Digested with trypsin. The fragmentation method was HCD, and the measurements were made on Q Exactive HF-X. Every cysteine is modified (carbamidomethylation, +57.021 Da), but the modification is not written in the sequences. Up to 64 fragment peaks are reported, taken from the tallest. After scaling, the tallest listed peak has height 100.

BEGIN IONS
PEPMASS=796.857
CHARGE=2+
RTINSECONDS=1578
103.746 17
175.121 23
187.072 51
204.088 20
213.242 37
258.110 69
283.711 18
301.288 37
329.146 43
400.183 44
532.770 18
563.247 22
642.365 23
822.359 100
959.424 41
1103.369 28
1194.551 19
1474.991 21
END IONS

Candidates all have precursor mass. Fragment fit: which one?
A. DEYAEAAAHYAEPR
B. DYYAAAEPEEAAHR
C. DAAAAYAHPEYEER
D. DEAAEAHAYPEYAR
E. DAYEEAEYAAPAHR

C; DAAAAYAHPEYEER.

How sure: 99%
Peak labels: 175.121 is y1, 187.072 is b2, 258.110 is b3, 329.146 is b4, 400.183 is b5, 563.247 is b6, 822.359 is y6, 959.424 is y7